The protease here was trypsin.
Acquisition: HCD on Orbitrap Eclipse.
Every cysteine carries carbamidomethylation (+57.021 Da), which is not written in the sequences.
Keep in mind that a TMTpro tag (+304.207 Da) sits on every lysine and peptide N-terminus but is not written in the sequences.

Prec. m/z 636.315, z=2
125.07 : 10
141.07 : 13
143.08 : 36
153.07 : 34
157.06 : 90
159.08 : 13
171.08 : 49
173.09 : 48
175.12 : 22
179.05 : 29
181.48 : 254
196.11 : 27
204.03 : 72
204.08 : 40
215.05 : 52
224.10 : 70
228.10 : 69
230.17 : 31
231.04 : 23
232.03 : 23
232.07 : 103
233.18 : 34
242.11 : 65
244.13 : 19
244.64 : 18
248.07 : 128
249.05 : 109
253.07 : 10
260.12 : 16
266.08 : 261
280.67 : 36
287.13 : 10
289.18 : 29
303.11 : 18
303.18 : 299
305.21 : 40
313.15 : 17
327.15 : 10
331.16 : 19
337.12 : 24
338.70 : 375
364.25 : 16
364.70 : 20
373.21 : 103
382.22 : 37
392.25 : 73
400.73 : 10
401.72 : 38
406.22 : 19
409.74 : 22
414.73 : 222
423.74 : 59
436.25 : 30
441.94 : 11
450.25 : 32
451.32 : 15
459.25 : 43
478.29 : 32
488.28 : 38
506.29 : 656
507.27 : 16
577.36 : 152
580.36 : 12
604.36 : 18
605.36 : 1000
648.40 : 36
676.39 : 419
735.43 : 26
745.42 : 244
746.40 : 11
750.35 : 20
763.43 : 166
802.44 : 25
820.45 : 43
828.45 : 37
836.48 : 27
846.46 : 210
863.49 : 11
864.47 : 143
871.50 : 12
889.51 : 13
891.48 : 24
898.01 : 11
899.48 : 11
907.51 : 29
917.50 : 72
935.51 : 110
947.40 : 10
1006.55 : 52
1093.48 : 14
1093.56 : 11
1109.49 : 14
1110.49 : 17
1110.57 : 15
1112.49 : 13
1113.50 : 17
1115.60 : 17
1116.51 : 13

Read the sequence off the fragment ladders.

With a charge of 2+, the precursor at m/z 636.315 amounts to 1270.615 Da as a neutral molecule.

b-ion series, N-terminus onward, starting at 1.007 (a proton):
b1 392.25: +391.24 = S with the terminal +304.21
b2 506.29: +114.04 = N
b3 605.36: +99.07 = V
b4 676.39: +71.03 = A
b5 763.43: +87.04 = S
b6 864.47: +101.04 = T
b7 935.51: +71.04 = A
b8 1006.55: +71.04 = A
MH+ less water exceeds the last b ion by 247.06, corresponding to a gap that fits C(+57.02) + S (order open)

Result: SNVASTAA[247.06], incomplete where a mass is shown.

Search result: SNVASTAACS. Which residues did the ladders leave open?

C[Carbamidomethyl]S accounts for the 247.06 gap (calc. 247.063).
Peptide mass: 1270.615 Da (calculated).

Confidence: high
Assignments:
int AS-H2O	141.07
int AA	143.08
int AS	159.08
int TA	173.09
int AC-CO	204.08
int AC	232.07
int AST-H2O	242.11
int TAA	244.13
y2-H2O+	248.07
int AST	260.12
y2+	266.08
int AAC	303.11
whole tag	305.21
int ASTA	331.16
y3+	337.12
a1+	364.25
b1+	392.25
a2+	478.29
b2-H2O+	488.28
b2+	506.29
a3+	577.36
b3+	605.36
a4+	648.40
b4+	676.39
a5+	735.43
b5-H2O+	745.42
b5-NH3+	746.40
b5+	763.43
a6+	836.48
b6-H2O+	846.46
b6+	864.47
a7+	907.51
b7-H2O+	917.50
b7+	935.51
b8+	1006.55